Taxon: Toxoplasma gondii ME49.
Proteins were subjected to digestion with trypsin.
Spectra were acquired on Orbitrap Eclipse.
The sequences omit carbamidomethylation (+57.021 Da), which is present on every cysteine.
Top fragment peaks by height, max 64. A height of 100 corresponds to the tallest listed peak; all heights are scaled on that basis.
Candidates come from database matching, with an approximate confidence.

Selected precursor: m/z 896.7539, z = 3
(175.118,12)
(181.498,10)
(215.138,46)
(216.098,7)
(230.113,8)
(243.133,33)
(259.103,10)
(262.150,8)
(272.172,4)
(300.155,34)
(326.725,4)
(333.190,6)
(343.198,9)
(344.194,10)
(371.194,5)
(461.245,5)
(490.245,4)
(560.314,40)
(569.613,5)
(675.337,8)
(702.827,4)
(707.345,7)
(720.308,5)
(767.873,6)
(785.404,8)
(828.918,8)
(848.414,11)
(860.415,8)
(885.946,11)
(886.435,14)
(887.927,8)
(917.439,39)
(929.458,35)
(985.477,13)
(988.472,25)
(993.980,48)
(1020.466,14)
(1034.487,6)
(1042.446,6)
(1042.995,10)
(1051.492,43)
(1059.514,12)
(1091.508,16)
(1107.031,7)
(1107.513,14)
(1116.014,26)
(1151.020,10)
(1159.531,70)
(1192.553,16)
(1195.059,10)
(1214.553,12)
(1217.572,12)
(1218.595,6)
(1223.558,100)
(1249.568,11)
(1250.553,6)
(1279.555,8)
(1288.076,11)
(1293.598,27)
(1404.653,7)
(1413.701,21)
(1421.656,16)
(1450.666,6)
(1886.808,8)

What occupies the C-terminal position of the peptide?
R (arginine).

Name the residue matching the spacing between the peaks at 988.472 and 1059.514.
The match is alanine (A): gap 71.042, residue mass 71.037.

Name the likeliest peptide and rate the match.
* LEGASEDESNSRPVGTAAGGQDVQASR, confident

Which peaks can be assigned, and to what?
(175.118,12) y1
(181.498,10) ?
(215.138,46) a2
(216.098,7) internal-GAS
(230.113,8) internal-GTA
(243.133,33) b2
(259.103,10) ?
(262.150,8) y2
(272.172,4) ?
(300.155,34) b3
(326.725,4) ?
(333.190,6) y3
(343.198,9) a4
(344.194,10) ?
(371.194,5) b4
(461.245,5) y4
(490.245,4) ?
(560.314,40) y5
(569.613,5) ?
(675.337,8) y6
(702.827,4) ?
(707.345,7) y15^2
(720.308,5) ?
(767.873,6) ?
(785.404,8) y16^2
(828.918,8) y17^2
(848.414,11) ?
(860.415,8) y8
(885.946,11) y18^2
(886.435,14) ?
(887.927,8) ?
(917.439,39) y9
(929.458,35) y19^2
(985.477,13) y20-17^2
(988.472,25) y10
(993.980,48) y20^2
(1020.466,14) ?
(1034.487,6) ?
(1042.446,6) ?
(1042.995,10) ?
(1051.492,43) y21^2
(1059.514,12) y11
(1091.508,16) ?
(1107.031,7) ?
(1107.513,14) y22-17^2
(1116.014,26) y22^2
(1151.020,10) y23-17^2
(1159.531,70) y23^2
(1192.553,16) ?
(1195.059,10) y24^2
(1214.553,12) y25-18^2
(1217.572,12) y13
(1218.595,6) ?
(1223.558,100) y25^2
(1249.568,11) ?
(1250.553,6) ?
(1279.555,8) y26-17^2
(1288.076,11) y26^2
(1293.598,27) ?
(1404.653,7) ?
(1413.701,21) y15
(1421.656,16) ?
(1450.666,6) ?
(1886.808,8) ?

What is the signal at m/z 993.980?
The peak at m/z 993.980 is y20^2: the last 20 residues (ESNSRPVGTAAGGQDVQASR), charge 2+.